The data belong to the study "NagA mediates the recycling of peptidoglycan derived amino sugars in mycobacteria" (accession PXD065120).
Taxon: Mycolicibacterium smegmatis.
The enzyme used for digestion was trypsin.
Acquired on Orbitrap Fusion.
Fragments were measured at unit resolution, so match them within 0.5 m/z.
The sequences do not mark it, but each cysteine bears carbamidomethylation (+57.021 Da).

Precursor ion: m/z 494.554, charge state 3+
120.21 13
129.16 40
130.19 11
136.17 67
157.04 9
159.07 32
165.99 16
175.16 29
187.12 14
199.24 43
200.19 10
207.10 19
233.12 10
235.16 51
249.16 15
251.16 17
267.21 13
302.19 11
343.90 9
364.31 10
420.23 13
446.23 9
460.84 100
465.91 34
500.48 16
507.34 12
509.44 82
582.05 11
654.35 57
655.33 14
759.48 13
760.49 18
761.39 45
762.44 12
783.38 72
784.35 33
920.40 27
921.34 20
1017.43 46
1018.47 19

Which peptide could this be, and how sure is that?
1) VSDYPHEFSGGMR (near certain)

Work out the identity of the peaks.
y8^2 at 460.84, y9^2 at 509.44, y7 at 783.38, imm Y at 136.17, y6 or b12^2 at 654.35, y9 at 1017.43, y7 M+1 at 784.35, a2 at 159.07, y1 at 175.16, y8 at 920.40, y8 M+1 at 921.34, y9 M+1 at 1018.47, y9-H2O^2 at 500.48, b2 at 187.12, y4 at 420.23, imm F at 120.21, y5 at 507.34, b3 at 302.19, b4^2 at 233.12, y1-H2O at 157.04

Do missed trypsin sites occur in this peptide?
It has none.

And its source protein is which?
Oligopeptide/dipeptide ABC transporter, ATPase subunit (MSMEI_0624, I7F683), residues 148 to 160.